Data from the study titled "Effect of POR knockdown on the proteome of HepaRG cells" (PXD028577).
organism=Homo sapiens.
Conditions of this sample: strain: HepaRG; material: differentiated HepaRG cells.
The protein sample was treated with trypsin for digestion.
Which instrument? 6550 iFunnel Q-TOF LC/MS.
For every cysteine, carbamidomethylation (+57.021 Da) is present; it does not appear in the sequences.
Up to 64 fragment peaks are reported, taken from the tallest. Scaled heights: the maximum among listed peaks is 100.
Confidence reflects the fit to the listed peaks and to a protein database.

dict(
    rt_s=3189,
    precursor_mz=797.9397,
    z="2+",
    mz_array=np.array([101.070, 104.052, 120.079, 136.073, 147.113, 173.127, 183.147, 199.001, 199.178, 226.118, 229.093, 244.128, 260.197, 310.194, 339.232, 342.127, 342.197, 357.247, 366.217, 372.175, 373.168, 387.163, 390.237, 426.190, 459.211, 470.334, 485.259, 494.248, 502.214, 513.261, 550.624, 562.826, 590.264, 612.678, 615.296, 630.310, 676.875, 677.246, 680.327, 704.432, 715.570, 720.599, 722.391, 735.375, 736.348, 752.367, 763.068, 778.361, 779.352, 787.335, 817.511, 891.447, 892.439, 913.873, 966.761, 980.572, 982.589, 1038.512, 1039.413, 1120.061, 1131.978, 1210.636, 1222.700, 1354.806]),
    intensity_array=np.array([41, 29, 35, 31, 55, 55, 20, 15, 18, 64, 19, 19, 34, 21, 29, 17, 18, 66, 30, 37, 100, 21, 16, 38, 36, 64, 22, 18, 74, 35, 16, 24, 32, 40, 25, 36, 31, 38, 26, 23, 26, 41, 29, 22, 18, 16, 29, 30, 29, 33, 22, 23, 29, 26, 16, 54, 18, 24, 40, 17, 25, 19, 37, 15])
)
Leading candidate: [Carbamyl]-SLEEIYLFSLPIK
Posterior probability: 90%
Other candidates: -
Chemical formula: C76H119N15O22 | Calculated mass: 1593.8654 Da | Precursor mass error: -0.4 ppm | Cleavages seen: 11 of 12 | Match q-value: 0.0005 | Protein's organism: Homo sapiens | Precursor neutral mass: 1593.865 Da
Assignments:
373.168 → b3
502.214 → b4
357.247 → y3
226.118 → b2-H2O
470.334 → y4
147.113 → y1
980.572 → y8
372.175 → internal LEE
1222.700 → y10
120.079 → immonium F
260.197 → y2
136.073 → immonium Y
778.361 → b6
615.296 → b5
1038.512 → b8
891.447 → b7
704.432 → y6
485.259 → internal LEEI
817.511 → y7
244.128 → b2
390.237 → internal IYL